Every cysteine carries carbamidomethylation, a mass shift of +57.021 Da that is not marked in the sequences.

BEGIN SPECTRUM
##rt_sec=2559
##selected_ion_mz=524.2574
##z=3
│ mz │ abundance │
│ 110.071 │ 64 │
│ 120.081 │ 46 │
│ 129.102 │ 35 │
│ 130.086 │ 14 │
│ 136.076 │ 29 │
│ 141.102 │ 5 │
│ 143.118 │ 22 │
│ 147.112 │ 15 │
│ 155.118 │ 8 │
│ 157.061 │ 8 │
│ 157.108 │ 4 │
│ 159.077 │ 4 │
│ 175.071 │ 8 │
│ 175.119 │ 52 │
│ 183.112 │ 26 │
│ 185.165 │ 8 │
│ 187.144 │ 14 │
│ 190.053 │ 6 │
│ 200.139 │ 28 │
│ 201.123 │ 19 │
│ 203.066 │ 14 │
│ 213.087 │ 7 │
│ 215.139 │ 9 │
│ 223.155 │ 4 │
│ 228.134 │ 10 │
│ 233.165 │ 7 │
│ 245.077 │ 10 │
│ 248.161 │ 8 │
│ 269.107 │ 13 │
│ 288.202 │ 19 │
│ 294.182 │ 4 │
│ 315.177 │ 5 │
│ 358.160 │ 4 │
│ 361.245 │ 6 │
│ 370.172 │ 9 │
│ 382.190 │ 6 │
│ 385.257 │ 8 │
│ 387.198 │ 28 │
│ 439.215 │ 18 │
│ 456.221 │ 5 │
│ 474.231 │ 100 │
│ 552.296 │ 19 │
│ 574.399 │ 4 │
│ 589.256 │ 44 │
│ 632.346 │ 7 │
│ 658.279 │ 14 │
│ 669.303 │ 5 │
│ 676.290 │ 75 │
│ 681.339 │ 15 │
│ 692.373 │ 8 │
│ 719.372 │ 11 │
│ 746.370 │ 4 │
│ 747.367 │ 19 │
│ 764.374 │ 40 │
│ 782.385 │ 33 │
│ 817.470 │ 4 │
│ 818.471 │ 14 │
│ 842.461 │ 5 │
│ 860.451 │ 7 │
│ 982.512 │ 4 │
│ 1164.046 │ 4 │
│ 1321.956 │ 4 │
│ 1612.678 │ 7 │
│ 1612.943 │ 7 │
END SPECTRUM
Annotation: 175.119 (y(1)+ +R), 387.198 (y(3)+ +PD), 474.231 (y(4)+ +S), 589.256 (y(5)+ +D), 676.290 (y(6)+ +S), 439.215 (b(4)+), 552.296 (b(5)+ +I), 681.339 (b(6)+ +E), 782.385 (b(7)+ +T), 157.108 (y(1)-H2O+), 370.172 (y(3)-NH3+), 456.221 (y(4)-H2O+), 658.279 (y(6)-H2O+), 764.374 (b(7)-H2O+), 143.118 (a(2)+), 175.071 (internal SD-CO), 183.112 (internal LS-H2O), 187.144 (internal TL-CO), 201.123 (internal LS), 203.066 (internal SD), 213.087 (internal PD), 215.139 (internal TL), 269.107 (internal MH), 382.190 (internal IMH), 110.071 (immonium H)
Assignment: GIMHIETLSDSPDR
Assignment confidence: 99%
Calculated mass: 1569.7457 Da; Share of listed intensity explained: 62%; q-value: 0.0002; Measured neutral mass: 1569.750 Da; Residues the ladder does not order: G1-H4, P12-D13

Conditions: The sample material stems from Schistosoma mansoni. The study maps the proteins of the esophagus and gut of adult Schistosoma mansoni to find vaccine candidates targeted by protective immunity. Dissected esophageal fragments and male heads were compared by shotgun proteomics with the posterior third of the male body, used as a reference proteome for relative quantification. Sample conditions: material: esophageal fragment; time: adult, 45 days after mouse infection. Digest: trypsin.